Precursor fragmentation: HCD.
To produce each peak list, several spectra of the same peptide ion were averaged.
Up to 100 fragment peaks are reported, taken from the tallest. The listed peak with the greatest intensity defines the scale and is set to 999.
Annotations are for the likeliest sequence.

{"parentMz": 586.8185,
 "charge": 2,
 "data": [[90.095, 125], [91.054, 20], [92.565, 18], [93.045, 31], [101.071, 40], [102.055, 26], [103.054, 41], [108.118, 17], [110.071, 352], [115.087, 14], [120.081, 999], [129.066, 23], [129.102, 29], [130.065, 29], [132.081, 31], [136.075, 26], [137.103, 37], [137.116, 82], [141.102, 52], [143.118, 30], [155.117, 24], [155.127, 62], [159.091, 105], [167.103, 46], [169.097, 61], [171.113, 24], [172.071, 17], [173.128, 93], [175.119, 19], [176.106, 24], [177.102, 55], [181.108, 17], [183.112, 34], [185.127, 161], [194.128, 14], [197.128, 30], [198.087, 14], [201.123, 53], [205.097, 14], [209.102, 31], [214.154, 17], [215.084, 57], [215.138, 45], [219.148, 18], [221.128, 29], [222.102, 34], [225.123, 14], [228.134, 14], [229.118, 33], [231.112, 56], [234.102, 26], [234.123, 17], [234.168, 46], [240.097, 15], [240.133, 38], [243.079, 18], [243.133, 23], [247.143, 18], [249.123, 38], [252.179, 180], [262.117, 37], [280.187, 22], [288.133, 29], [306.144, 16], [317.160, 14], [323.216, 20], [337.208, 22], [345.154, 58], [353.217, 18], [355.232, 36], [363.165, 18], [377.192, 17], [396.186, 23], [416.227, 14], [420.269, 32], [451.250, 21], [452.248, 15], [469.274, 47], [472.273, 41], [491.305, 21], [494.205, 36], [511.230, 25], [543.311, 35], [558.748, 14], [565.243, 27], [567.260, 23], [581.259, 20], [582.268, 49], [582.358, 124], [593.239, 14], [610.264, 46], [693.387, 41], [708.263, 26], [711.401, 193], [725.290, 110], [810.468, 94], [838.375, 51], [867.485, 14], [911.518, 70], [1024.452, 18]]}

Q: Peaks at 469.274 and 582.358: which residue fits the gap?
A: Spacing 113.084 -> leucine or isoleucine (L/I), residue mass 113.084.

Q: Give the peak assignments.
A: 185.127 = y(1) | 355.232 = y(3) | 469.274 = y(4) | 582.358 = y(5) | 711.401 = y(6) | 810.468 = y(7) | 911.518 = y(8) | 262.117 = b(3) | 363.165 = b(4) | 452.248 = y(4)-NH3 | 693.387 = y(6)-H2O | 345.154 = b(4)-H2O | 234.123 = a(3) | 288.133 = internal GFT-H2O | 306.144 = internal GFT | 102.055 = E immonium | 120.081 = F immonium

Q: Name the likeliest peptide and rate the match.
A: GGFTVELNGIR[Label:13C(6)15N(4)] (secure)

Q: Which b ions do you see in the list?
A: b3 and b4.